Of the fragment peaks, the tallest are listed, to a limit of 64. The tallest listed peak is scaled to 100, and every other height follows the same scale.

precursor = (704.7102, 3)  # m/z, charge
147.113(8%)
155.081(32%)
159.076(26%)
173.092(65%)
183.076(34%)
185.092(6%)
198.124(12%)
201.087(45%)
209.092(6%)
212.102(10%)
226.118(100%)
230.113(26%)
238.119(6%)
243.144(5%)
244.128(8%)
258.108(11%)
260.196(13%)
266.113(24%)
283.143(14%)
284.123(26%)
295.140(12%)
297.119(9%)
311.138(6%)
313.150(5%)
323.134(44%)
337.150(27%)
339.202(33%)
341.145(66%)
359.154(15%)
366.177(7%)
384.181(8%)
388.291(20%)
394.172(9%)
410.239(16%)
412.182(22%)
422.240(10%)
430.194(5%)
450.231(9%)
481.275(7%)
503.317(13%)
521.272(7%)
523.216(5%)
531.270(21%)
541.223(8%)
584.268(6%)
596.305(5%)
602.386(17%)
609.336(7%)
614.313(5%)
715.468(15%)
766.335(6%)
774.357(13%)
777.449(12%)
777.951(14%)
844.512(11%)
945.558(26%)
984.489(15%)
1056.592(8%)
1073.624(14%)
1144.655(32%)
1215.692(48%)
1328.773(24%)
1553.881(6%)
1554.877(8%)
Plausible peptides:
  EATGAEPQIAAQTEIVDKLK | firm, 99%
Modifications: none
Formula: C91H154N24O33
Calculated mass: 2111.1110 Da
Precursor error: -1.1 ppm
Residues whose order the peaks leave open: E1-A2, T3-G4, P7-Q8
Marked peaks: 147.113 = y1, 159.076 = int TG, 173.092 = a2, 183.076 = b2-H2O, 198.124 = int PQ-CO, 201.087 = b2, 212.102 = int QT-H2O, 226.118 = int PQ, 230.113 = int QT, 244.128 = int DK, 258.108 = int GAE, 260.196 = y2, 284.123 = b3-H2O, 339.202 = int PQI, 341.145 = b4-H2O, 359.154 = b4, 388.291 = y3, 410.239 = int PQIA, 412.182 = b5-H2O, 430.194 = b5, 481.275 = int PQIAA, 503.317 = y4, 541.223 = b6-H2O, 602.386 = y5, 609.336 = int PQIAAQ, 715.468 = y6, 766.335 = b8-H2O, 777.449 = y14++, 777.951 = y14++ isotope, 844.512 = y7, 945.558 = y8, 1056.592 = y9-NH3, 1073.624 = y9, 1144.655 = y10, 1215.692 = y11, 1328.773 = y12, 1553.881 = y14, 1554.877 = y14 isotope

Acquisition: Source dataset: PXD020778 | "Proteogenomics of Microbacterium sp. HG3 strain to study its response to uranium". Sample source (organism): Microbacterium sp. Experimental condition: strain: HG3. The proteins were cleaved with trypsin. Spectra were acquired on Q Exactive HF.